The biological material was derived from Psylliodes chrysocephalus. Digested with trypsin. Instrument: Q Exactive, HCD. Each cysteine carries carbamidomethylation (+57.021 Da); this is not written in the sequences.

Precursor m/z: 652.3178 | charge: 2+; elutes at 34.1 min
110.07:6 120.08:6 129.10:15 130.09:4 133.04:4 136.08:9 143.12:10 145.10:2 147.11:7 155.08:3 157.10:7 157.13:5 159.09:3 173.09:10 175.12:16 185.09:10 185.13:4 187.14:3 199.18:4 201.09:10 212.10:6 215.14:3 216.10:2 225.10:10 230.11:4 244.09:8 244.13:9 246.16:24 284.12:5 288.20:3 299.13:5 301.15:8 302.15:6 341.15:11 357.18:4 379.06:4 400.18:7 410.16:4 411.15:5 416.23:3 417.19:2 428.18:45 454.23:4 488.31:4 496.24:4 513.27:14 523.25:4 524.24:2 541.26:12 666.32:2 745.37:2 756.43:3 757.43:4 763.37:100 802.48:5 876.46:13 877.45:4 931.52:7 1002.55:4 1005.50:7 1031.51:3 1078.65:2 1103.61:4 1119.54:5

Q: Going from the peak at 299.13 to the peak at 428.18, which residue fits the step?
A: The residue matching the gap of 129.05 is glutamate (E), residue mass 129.04.

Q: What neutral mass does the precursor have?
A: Using (m/z − 1.00728) × 2, the mass is 1302.621 Da.

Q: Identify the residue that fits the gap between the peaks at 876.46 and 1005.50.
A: The gap equals 129.04 and corresponds to glutamate (E), which has a residue mass of 129.04.

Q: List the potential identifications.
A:
1) SPNEIPSAFDAR	99%

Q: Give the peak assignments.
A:
  120.08 imm. F
  157.10 a2+
  175.12 y1+
  185.09 b2+
  212.10 internal PN
  216.10 internal NE-CO
  244.09 internal NE
  246.16 y2+
  299.13 b3+
  341.15 internal PNE
  357.18 internal NEI
  400.18 a4+
  410.16 b4-H2O+
  411.15 b4-NH3+
  428.18 b4+
  454.23 internal PNEI
  513.27 a5+
  523.25 b5-H2O+
  524.24 b5-NH3+
  541.26 b5+
  666.32 y6+
  763.37 y7+
  876.46 y8+
  1005.50 y9+
  1119.54 y10+